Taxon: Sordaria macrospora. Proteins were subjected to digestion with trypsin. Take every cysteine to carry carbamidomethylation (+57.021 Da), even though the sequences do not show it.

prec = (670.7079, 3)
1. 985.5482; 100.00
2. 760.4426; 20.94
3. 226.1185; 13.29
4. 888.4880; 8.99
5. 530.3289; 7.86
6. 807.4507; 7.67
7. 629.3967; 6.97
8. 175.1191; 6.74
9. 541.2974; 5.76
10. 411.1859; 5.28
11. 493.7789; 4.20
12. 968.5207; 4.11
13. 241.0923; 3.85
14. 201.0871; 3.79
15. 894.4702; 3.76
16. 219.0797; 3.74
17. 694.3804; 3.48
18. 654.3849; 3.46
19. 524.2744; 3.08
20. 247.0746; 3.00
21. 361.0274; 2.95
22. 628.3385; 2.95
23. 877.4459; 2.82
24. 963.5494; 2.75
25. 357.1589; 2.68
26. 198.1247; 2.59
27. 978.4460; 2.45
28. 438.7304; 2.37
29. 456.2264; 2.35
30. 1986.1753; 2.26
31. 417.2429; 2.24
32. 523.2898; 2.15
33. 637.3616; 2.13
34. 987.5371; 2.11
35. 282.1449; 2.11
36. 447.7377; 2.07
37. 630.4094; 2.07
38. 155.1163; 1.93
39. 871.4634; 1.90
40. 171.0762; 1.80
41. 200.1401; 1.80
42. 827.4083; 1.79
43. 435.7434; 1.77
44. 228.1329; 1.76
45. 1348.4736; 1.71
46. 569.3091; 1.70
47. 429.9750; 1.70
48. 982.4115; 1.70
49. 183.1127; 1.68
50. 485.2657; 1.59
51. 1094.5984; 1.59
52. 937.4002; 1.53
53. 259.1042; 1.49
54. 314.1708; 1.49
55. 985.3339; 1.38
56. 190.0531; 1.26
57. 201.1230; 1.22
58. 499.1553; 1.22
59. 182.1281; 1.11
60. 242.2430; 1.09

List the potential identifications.
QVAELIGNSLPQMVILER
Match probability: 99%
Not ruled out: n/a

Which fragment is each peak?
y1 = 175.12, y3 = 417.24, y4 = 530.33, y5 = 629.40, y6 = 760.44, y7 = 888.49, y8 = 985.55, b2 = 228.13, b5 = 541.30, b6 = 654.38, y7-NH3 = 871.46, y7-H2O++ = 435.74, y8-NH3 = 968.52, b3-NH3 = 282.14, b4-NH3 = 411.19, b5-H2O = 523.29, b5-NH3 = 524.27, b6-NH3 = 637.36, b7-NH3 = 694.38, b8-H2O = 807.45, b9-H2O = 894.47, a2 = 200.14, internal-SL-H2O = 183.11, internal-PQ-CO = 198.12, internal-AE = 201.09, internal-SL = 201.12, internal-PQ = 226.12, internal-GNS-H2O = 241.09, internal-GNS = 259.10, internal-AEL = 314.17, internal-PQM = 357.16, internal-PQMV = 456.23, internal-PQMVI = 569.31

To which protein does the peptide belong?
Developmental regulator flbA (SMACR_00901, A0A8S8ZN86), residues 420 to 437 (other genes whose proteins hold it: 1).